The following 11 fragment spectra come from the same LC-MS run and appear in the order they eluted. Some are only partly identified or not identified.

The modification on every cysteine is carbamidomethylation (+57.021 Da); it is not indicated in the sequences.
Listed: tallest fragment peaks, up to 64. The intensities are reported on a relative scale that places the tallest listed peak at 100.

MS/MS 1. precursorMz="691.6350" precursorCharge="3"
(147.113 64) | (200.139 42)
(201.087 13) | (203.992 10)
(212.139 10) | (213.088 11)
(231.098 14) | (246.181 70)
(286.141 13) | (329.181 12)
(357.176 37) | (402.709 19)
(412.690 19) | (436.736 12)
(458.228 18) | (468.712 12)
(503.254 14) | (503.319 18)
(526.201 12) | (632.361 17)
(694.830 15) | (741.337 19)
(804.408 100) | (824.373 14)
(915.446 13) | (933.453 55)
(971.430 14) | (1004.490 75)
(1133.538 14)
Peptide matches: {"AKEEET[Phospho]ATEAEGDEKEVK": "90%", "AKEEETAT[Phospho]EAEGDEKEVK": "5%"}
Molecular formula: C81H134N21O40P
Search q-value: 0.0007
Taxon: Caenorhabditis elegans
Residues whose order the peaks leave open: A1-K2, E5-T8, G12-D13, K15-E16
Peak identities (top candidate): y1 = 147.113, y2 = 246.181, y4 = 503.319, y5 = 632.361, y7 = 804.408, y7++ = 402.709, y8 = 933.453, y9 = 1004.490, y10 = 1133.538, b2 = 200.139, b3 = 329.181, b4 = 458.228, y8-H2O = 915.446, y13-H3PO4++ = 694.830, b7-H3PO4 = 741.337, b9-H3PO4 = 971.430, b9-H2O++ = 526.201, EA internal = 201.087, TE-H2O internal = 213.088, TE internal = 231.098

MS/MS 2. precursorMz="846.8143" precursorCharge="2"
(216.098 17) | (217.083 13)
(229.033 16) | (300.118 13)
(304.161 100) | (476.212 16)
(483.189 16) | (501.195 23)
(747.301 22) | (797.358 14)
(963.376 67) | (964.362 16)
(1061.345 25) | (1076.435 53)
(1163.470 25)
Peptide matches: {"ESTNSLDTS[Phospho]DSGDER": "55%", "ESTNSLDTSDS[Phospho]GDER": "40%"}
Taxon: Caenorhabditis elegans
Peak identities (top candidate): y2 = 304.161, y4 = 476.212, y9 = 1061.345, b2 = 217.083, y9-H3PO4 = 963.376, b3-H2O = 300.118, b5-H2O = 501.195, TN internal = 216.098

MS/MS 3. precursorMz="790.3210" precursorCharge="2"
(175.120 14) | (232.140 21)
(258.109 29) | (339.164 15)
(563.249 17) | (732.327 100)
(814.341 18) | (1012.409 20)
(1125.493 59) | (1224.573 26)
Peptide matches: {"QEVLS[Phospho]EDENSHGR": "95%"}
Molecular formula: C59H95N20O29P
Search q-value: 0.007
Taxon: Caenorhabditis elegans
Residues whose order the peaks leave open: Q1-E2, V3-E6, D7-H11
Peak identities: y1 = 175.120, y2 = 232.140, y7 = 814.341, b2 = 258.109, y9-H3PO4 = 1012.409, y10-H3PO4 = 1125.493, y10-H3PO4++ = 563.249, y11-H3PO4 = 1224.573, b3-H2O = 339.164

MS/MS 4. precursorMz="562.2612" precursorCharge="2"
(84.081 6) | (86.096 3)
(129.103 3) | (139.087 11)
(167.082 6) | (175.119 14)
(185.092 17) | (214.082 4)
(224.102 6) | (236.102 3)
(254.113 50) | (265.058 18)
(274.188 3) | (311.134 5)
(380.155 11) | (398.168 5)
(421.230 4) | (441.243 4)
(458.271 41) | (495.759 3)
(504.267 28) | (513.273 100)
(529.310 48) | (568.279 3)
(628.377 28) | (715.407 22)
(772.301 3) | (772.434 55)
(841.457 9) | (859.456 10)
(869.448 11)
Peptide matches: {"S[Phospho]PSGSVAPSVR": "85%", "SPS[Phospho]GSVAPSVR": "15%"}
Molecular formula: C43H75N14O19P
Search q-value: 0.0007
Taxon: Caenorhabditis elegans
Residues whose order the peaks leave open: S1-P2, P8-S9
Peak identities (top candidate): y1 = 175.119, y2 = 274.188, y4 = 458.271, y5 = 529.310, y6 = 628.377, y7 = 715.407, y8 = 772.434, y9 = 859.456, b2 = 265.058, y4-NH3 = 441.243, y9-H2O = 841.457, y9-H2O++ = 421.230, b2-H3PO4 = 167.082, b3-H3PO4 = 254.113, b4-H3PO4 = 311.134, b5-H3PO4 = 398.168, b7-H3PO4 = 568.279, parent-H3PO4++ = 513.273, PS internal = 185.092

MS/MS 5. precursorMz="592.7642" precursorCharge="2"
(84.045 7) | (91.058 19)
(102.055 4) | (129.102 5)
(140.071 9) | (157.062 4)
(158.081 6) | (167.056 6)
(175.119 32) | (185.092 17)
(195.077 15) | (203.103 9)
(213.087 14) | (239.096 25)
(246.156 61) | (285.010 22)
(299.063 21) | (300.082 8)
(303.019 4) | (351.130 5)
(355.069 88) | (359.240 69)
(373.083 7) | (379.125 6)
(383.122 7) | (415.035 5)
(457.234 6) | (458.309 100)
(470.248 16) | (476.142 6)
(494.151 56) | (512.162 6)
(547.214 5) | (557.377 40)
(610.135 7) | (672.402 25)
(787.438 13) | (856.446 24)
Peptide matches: {"ETS[Phospho]DDVVIAR": "85%", "ET[Phospho]SDDVVIAR": "10%"}
Molecular formula: C45H78N13O22P
Taxon: Caenorhabditis elegans
Residues whose order the peaks leave open: E1-S3
Peak identities (top candidate): y1 = 175.119, y2 = 246.156, y3 = 359.240, y4 = 458.309, y5 = 557.377, y6 = 672.402, y7 = 787.438, y8-H3PO4 = 856.446, b2-H2O = 213.087, b5-H2O = 610.135, a1 = 102.055, a2 = 203.103, Imm-E-H2O = 84.045

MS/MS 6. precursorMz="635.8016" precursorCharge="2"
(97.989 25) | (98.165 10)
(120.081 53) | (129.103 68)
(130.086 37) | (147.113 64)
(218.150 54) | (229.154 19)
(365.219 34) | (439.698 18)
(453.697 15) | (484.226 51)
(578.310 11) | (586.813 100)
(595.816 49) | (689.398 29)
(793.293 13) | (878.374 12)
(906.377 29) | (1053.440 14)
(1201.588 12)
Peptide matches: {"SGRNS[Phospho]PNIFAK": "90%", "S[Phospho]GRNSPNIFAK": "5%"}
Molecular formula: C51H84N17O19P
Taxon: Caenorhabditis elegans
Residues whose order the peaks leave open: S1-S5, P6-N7
Peak identities (top candidate): y1 = 147.113, y2 = 218.150, y3 = 365.219, y6 = 689.398, b7 = 793.293, b8 = 906.377, b8++ = 453.697, b9 = 1053.440, y1-H2O = 129.103, y1-NH3 = 130.086, b5-H3PO4 = 484.226, parent-H3PO4++ = 586.813, Imm-F = 120.081

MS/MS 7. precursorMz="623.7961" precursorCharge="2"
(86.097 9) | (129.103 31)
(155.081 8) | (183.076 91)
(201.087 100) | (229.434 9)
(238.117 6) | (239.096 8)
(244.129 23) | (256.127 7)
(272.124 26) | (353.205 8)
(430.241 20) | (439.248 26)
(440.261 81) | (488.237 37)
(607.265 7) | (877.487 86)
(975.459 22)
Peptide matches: {"[Acetyl]-SAAPGTIS[Phospho]PPAR": "85%"}
Molecular formula: C50H84N15O20P
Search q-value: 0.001
Taxon: Caenorhabditis elegans
Residues whose order the peaks leave open: S1-A2, P4-I7, P9-R12
Peak identities: y4 = 440.261, y5 = 607.265, y9 = 975.459, y9++ = 488.237, b2 = 201.087, b3 = 272.124, y9-H3PO4 = 877.487, y9-H3PO4++ = 439.248, b2-H2O = 183.076, a3 = 244.129, PG internal = 155.081, PGT-H2O internal = 238.117, PGT internal = 256.127, Imm-L/I = 86.097

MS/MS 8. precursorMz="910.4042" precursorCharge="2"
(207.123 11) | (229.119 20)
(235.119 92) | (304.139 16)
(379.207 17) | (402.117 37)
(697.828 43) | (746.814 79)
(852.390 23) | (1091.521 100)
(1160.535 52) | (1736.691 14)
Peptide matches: {"EVVPHS[Phospho]PAASQEEFGR": "90%"}
Molecular formula: C75H115N22O29P
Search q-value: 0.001
Taxon: Caenorhabditis elegans
Residues whose order the peaks leave open: E1-V2, P4-S6, P7-A9, S10-E13, F14-R16
Peak identities: y3 = 379.207, y7 = 852.390, y10 = 1091.521, y13++ = 746.814, b2 = 229.119, y11-H3PO4 = 1160.535, y13-H3PO4++ = 697.828, PH-CO internal = 207.123, PH internal = 235.119, PHS[Phospho] internal = 402.117

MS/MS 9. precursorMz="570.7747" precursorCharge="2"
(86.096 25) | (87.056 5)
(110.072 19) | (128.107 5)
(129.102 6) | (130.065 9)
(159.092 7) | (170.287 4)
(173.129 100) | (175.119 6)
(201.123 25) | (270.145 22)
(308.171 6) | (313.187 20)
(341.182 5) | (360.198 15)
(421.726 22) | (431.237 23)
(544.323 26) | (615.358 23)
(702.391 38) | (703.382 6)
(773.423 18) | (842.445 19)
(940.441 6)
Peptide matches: {"SLS[Phospho]ASALAANR": "99%"}
Molecular formula: C43H78N15O19P
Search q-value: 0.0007
Taxon: Caenorhabditis elegans
Residues whose order the peaks leave open: S1-L2, A9-N10
Peak identities: y1 = 175.119, y3 = 360.198, y4 = 431.237, y5 = 544.323, y6 = 615.358, y7 = 702.391, y8 = 773.423, y9 = 940.441, b2 = 201.123, y9-H3PO4 = 842.445, y9-H3PO4++ = 421.726, b3-H3PO4 = 270.145, b4-H3PO4 = 341.182, a2 = 173.129, Imm-L/I = 86.096, Imm-N = 87.056

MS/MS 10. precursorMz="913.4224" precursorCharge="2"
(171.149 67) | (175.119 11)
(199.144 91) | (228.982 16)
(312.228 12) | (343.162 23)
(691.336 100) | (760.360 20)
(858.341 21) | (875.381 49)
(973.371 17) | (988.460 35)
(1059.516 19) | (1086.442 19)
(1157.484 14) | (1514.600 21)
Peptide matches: {"VVIGGDQALDS[Phospho]PSGSTSR": "85%"}
Molecular formula: C71H121N22O32P
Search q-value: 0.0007
Taxon: Caenorhabditis elegans
Residues whose order the peaks leave open: G4-Q7, P12-S17
Peak identities: y1 = 175.119, y7 = 691.336, y8 = 858.341, y9 = 973.371, y10 = 1086.442, y11 = 1157.484, y15 = 1514.600, b2 = 199.144, b3 = 312.228, y8-H3PO4 = 760.360, y9-H3PO4 = 875.381, y10-H3PO4 = 988.460, y11-H3PO4 = 1059.516, a2 = 171.149, IGGD internal = 343.162

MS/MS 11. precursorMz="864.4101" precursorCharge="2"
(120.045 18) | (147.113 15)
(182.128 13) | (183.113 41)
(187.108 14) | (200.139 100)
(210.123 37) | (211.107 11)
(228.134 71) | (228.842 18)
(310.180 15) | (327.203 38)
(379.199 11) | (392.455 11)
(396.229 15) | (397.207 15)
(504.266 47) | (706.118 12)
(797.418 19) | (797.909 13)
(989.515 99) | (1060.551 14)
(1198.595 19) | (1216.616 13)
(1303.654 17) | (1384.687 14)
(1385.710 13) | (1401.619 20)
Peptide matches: {"QVVSSS[Phospho]APTSSIDIEK": "70%", "QVVSS[Phospho]SAPTSSIDIEK": "20%"}
Taxon: Caenorhabditis elegans
Peak identities (top candidate): y1 = 147.113, y4 = 504.266, y9 = 989.515, y10 = 1060.551, y13 = 1401.619, b2 = 228.134, b3 = 327.203, y12-H3PO4 = 1216.616, b2-H2O = 210.123, b2-NH3 = 211.107, b3-NH3 = 310.180, b4-H2O = 396.229, b4-NH3 = 397.207, a2 = 200.139, VS internal = 187.108

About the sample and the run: Species sampled: Caenorhabditis elegans. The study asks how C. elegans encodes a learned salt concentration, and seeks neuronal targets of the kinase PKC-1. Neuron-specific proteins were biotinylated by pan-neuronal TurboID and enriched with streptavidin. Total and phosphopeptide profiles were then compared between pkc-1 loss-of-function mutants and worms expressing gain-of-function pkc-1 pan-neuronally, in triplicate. Sample conditions: material: whole animals, neuronal proteins labelled by TurboID; genotype: pkc-1(nj3) loss of function; pan-neuronal TurboID; time: young adult; extract: streptavidin-enriched proteins, phosphopeptides. enzyme=trypsin. For these measurements the instrument was Q Exactive HF and fragmentation was done by HCD.